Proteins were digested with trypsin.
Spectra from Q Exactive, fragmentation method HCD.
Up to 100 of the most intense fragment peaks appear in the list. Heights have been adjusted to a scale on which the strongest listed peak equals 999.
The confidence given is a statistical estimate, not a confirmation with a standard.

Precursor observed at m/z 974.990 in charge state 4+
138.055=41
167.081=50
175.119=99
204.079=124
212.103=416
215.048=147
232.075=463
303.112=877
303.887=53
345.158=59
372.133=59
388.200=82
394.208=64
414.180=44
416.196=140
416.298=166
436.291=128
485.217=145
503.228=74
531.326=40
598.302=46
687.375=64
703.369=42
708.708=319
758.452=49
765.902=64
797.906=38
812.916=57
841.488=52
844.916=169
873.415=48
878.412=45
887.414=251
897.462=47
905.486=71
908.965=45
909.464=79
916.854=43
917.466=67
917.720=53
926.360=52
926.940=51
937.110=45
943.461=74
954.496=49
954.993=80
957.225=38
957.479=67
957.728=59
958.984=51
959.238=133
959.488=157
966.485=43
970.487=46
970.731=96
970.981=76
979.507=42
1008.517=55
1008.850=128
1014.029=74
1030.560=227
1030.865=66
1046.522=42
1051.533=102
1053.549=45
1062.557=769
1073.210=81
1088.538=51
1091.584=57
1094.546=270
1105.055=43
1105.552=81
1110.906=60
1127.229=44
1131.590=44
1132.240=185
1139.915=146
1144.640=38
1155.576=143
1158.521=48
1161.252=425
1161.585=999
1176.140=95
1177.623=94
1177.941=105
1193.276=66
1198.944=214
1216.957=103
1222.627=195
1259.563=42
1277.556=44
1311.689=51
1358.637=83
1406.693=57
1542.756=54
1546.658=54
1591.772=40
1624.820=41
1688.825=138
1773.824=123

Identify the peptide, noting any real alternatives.
AC[Carbamidomethyl]ALSIEESC[Carbamidomethyl]RPGDKVPPIKPNAGEESVM[Oxidation]NLDKLR
Estimated confidence: 99%
Runners-up: none

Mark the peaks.
175.12 is y1 | 416.30 is y3 | 531.33 is y4 | 758.45 is y6 | 905.49 is y7 | 1091.58 is y9 | 1406.69 is y12 | 1591.77 is y14 | 1688.83 is y15 | 844.92 is y15^2 | 908.97 is y16^2 | 1014.03 is y18^2 | 1062.56 is y19^2 | 708.71 is y19^3 | 1176.14 is y21^2 | 979.51 is y26^3 | 1008.52 is y27^3 | 1051.53 is y28^3 | 1094.55 is y29^3 | 1132.24 is y30^3 | 1161.25 is y31^3 | 1198.94 is y32^3 | 1222.63 is y33^3 | 957.23 is y34^4 | 232.08 is b2 | 303.11 is b3 | 416.20 is b4 | 503.23 is b5 | 1277.56 is b11 | 1546.66 is b14 | 1773.82 is b16 | 887.41 is b16^2 | 1105.06 is b20^2 | 841.49 is y7-CH4SO | 1624.82 is y15-CH4SO | 812.92 is y15-CH4SO^2 | 1030.56 is y19-CH4SO^2 | 1053.55 is y19-H2O^2 | 485.22 is b5-H2O | 598.30 is b6-H2O | 878.41 is b16-H2O^2 | 926.94 is b17-H2O^2 | 204.08 is a2 | 388.20 is a4 | 958.98 is prec-CH4SO^4 | 970.49 is prec-H2O^4 | 970.73 is prec-NH3^4 | 212.10 is int(PN) | 345.16 is int(C[Carbamidomethyl]AL) | 436.29 is int(PPIK) | 909.46 is y16^2+i | 957.48 is y34^4+i | 957.73 is y34^4+2i | 959.24 is prec-CH4SO^4+i | 959.49 is prec-CH4SO^4+2i | 970.98 is prec-NH3^4+i | 1008.85 is y27^3+i | 1105.55 is b20^2+i | 1161.59 is y31^3+i